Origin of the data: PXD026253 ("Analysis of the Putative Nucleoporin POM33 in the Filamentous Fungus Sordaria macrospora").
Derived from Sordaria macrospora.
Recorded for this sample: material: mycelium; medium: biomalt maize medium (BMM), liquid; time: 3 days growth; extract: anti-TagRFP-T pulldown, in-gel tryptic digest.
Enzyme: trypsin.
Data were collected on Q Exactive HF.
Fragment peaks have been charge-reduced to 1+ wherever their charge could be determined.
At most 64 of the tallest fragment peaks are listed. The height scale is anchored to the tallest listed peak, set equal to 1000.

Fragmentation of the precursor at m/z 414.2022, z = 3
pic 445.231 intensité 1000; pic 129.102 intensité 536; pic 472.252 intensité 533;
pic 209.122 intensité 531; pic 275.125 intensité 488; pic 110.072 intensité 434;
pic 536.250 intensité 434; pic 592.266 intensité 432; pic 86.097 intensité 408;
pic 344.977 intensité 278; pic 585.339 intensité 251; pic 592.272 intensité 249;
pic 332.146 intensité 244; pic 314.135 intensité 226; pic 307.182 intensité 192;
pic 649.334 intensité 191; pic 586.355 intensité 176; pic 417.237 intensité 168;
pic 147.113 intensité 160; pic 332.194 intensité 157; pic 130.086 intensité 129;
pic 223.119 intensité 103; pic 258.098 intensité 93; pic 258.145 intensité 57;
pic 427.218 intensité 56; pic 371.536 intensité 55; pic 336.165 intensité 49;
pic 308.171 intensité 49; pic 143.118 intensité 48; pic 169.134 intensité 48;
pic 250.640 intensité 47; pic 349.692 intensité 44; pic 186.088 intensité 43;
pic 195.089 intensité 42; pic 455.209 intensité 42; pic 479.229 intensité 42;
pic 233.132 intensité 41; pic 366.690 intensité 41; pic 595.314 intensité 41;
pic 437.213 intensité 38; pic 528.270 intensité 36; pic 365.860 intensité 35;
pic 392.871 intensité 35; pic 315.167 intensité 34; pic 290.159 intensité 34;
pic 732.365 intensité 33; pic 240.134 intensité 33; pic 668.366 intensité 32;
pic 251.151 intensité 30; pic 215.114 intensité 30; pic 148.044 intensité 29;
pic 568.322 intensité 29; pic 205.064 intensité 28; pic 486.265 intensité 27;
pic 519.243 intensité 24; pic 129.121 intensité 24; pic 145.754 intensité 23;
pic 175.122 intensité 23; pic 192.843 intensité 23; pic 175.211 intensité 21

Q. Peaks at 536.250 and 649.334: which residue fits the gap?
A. The difference is 113.084, which corresponds to leucine or isoleucine (L/I), residue mass 113.084.

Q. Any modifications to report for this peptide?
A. Yes (oxidation on M5 and oxidation on M8).

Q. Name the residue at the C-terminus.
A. K = lysine.

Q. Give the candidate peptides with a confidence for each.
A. HHGIM[Oxidation]IGM[Oxidation]GQK
Match probability: 0.99

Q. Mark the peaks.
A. 147.113: y1; 332.194: y3; 479.229: y4; 536.250: y5; 649.334: y6; 275.125: b2; 332.146: b3; 445.231: b4; 223.119: b4++; 592.266: b5; 455.209: b8++; 129.102: y1-H2O; 130.086: y1-NH3; 258.145: y2-NH3; 315.167: y3-NH3; 472.252: y5-CH4SO; 585.339: y6-CH4SO; 314.135: b3-H2O; 427.218: b4-H2O; 528.270: b5-CH4SO; 417.237: a4; 392.871: p-CH4SO+++; 186.088: internal-GQ; 195.089: internal-HG; 205.064: internal-GM[Oxidation]; 308.171: internal-HGI; 86.097: immonium L/I; 110.072: immonium H

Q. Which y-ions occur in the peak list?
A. y1, y3, y4, y5 and y6.

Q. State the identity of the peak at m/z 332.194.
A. The ion observed at m/z 332.194 is y3. It represents the last 3 residues (GQK), charge 1+.